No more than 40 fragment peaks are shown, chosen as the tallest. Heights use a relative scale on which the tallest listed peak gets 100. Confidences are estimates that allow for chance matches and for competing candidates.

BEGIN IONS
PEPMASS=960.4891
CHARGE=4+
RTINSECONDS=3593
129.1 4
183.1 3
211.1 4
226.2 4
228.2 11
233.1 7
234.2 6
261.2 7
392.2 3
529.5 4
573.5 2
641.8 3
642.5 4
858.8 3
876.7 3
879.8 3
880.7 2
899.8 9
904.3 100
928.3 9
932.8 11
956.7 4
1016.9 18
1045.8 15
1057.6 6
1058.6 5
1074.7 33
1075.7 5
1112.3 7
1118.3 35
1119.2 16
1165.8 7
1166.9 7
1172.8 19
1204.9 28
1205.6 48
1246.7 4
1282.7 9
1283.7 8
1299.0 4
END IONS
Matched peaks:
- y5, 573.5
- y9, 1057.6
- y9(2+), 529.5
- y11, 1282.7
- y11(2+), 641.8
- y15(2+), 876.7
- y22(2+), 1299.0
- y23(3+), 904.3
- y29(3+), 1118.3
- y31(3+), 1204.9
- b2, 228.2
- b24(3+), 928.3
- y1-H2O, 129.1
- b2-NH3, 211.1
- y9 iso1, 1058.6
- y11 iso1, 1283.7
Hits:
1. INPYMSSPCHIEMILTEKEQIVPKPEEEVAQKK (strong)
Precursor error: -2.1 ppm
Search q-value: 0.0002
Observed mass: 3837.927 Da

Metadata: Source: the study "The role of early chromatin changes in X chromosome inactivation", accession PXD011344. The sample was sourced from Mus musculus. Sample details: strain: TX1072 female embryonic stem cell line or derived clone; material: embryonic stem cell nuclear extract; extract: anti-FLAG immunoprecipitation, on-bead digest. The proteins had been digested by trypsin. How were the spectra acquired? On Orbitrap Fusion, using HCD. Expect fragment mass errors of up to 0.5 m/z.